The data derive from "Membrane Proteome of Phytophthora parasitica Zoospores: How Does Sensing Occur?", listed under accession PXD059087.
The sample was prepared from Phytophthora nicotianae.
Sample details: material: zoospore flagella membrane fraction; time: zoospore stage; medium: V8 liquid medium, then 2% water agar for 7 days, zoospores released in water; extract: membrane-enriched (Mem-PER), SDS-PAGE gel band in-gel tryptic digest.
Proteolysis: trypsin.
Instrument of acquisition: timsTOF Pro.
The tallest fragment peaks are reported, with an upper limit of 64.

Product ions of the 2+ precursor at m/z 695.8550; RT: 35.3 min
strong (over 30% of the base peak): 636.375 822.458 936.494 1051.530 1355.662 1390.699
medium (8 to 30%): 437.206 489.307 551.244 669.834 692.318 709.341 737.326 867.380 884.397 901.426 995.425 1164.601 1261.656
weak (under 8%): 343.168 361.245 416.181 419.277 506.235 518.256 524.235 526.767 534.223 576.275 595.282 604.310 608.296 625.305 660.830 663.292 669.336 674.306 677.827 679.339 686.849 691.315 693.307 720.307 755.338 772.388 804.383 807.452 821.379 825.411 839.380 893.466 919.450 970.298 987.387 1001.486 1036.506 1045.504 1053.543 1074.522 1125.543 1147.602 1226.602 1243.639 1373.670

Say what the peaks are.
361.25 = y3 +LTK, 489.31 = y4 +Q, 636.38 = y5 +F, 822.46 = y6 +W, 936.49 = y7 +N, 1051.53 = y8 +D, 1164.60 = y9 +L, 1261.66 = y10 +P, 755.34 = b6, 919.45 = y7-NH3, 1243.64 = y10-H2O, 437.21 = b4-H2O, 551.24 = b5-H2O, 737.33 = b6-H2O, 884.40 = b7-H2O, 1125.54 = b9-H2O, 1226.60 = b10-H2O, 686.85 = precursor-H2O 2+, 1390.70 = precursor

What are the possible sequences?
EPLDNWFQLTK
Estimated probability: 0.99
Other candidates: nothing close

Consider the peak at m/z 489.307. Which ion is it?
Peak at m/z 489.307, assigned y4: the last 4 residues (QLTK), charge 1+.

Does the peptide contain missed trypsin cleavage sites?
No missed sites.

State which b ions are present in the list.
b6.

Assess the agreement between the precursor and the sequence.
From the calculated m/z, 695.8537, an error of +1.9 ppm follows.